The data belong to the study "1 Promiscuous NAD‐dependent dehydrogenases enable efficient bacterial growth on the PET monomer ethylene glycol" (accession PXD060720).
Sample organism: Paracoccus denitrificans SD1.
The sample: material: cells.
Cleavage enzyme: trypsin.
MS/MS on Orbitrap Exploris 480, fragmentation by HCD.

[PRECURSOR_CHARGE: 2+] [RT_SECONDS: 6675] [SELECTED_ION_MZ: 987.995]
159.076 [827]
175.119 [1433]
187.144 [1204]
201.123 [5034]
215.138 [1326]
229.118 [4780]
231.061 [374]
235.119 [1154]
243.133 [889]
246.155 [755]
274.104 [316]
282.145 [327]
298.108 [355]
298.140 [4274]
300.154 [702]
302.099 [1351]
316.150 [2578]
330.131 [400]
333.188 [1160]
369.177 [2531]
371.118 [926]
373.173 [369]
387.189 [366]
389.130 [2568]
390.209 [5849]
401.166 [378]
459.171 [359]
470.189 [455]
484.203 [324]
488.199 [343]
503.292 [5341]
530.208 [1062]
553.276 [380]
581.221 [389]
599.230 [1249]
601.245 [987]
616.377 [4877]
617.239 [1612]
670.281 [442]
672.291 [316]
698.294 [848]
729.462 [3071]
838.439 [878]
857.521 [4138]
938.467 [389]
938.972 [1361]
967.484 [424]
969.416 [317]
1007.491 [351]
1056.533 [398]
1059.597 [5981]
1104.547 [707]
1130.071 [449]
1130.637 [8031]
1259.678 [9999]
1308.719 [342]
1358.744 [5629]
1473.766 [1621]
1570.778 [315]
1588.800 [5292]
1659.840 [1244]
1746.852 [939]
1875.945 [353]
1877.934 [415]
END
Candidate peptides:
1) DLSAN[+0.9840]DVEAAMQIILGSAR (99%)
PTMs: deamidation on N5; Elemental formula: C82H139N23O31S; Matched intensity: 85%; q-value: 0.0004; Protein's organism: Paracoccus denitrificans; Precursor neutral mass: 1973.975 Da
Labelled peaks: internal-SA at 159.076 | y_1 at 175.119 | a_2 at 201.123 | b_2 at 229.118 | internal-N[+0.9840]D at 231.061 | y_2 at 246.155 | internal-SAN[+0.9840] at 274.104 | internal-VEA-18 at 282.145 | b_3-18 at 298.140 | internal-VEA at 300.154 | internal-AN[+0.9840]D at 302.099 | b_3 at 316.150 | internal-N[+0.9840]DV at 330.131 | y_3 at 333.188 | b_4-18 at 369.177 | b_4 at 387.189 | internal-SAN[+0.9840]D at 389.130 | y_4 at 390.209 | internal-AN[+0.9840]DV at 401.166 | internal-N[+0.9840]DVE at 459.171 | b_5-18 at 484.203 | y_5 at 503.292 | b_6-18 at 599.230 | y_6 at 616.377 | b_6 at 617.239 | b_7-18 at 698.294 | y_7 at 729.462 | y_8 at 857.521 | b_10-18 at 969.416 | y_10 at 1059.597 | y_11 at 1130.637 | y_12 at 1259.678 | y_13 at 1358.744 | y_14 at 1473.766 | y_15-18 at 1570.778 | y_15 at 1588.800 | y_16 at 1659.840